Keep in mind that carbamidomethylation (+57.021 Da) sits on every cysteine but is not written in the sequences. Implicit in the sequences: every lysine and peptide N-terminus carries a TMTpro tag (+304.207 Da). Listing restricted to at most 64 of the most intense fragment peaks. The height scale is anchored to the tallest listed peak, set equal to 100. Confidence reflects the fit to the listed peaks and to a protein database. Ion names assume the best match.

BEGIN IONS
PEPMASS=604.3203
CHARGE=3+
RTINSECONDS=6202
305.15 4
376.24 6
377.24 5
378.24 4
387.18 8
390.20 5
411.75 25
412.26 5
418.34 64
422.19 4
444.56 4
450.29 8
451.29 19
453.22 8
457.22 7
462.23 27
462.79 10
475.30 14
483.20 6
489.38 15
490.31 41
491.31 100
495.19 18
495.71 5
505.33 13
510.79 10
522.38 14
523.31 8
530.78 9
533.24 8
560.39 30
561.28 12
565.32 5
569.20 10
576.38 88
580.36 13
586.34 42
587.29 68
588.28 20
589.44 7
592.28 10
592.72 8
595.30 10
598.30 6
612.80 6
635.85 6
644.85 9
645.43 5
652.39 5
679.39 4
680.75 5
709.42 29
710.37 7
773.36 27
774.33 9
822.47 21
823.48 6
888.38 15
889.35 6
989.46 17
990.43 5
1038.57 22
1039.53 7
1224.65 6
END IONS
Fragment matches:
- 587.29: y4
- 418.34: b1
- 490.31: y3
- 709.42: b4
- 773.36: y5
- 462.23: b6^2
- 411.75: b5^2
- 1038.57: b7
- 822.47: b5
- 588.28: y4+i
- 495.19: y7^2
- 989.46: y7
- 888.38: y6
- 580.36: y9^2
- 569.20: y4-H2O
- 510.79: b7-H2O^2
- 774.33: y5+i
- 387.18: y5^2
- 710.37: b4+i
- 1039.53: b7+i
- 889.35: y6+i
- 612.80: b8^2
- 823.48: b5+i
- 1224.65: b8
- 565.32: b2
- 990.43: y7+i
- 652.39: b3
- 390.20: a1
Best match: LFSGITDWPWER (confident)
Modified residues: only the fixed ones | Calculated monoisotopic mass: 1809.9375 Da | Matched intensity: 49% | From protein: HigA protein (Antitoxin to HigB) (KY5_1037, A0A291Q3J1) | Taxon: Streptomyces formicae | Precursor neutral mass: 1809.939 Da | Residues whose order the peaks leave open: W10-R12

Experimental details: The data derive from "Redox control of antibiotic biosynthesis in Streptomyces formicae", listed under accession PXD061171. Organism(s): Streptomyces formicae. Sample details: material: whole-cell biomass; medium: SFM agar; time: 5 days growth. The protease here was trypsin. Spectra from Orbitrap Eclipse, fragmentation method CID. Expect fragment mass errors of up to 0.5 m/z.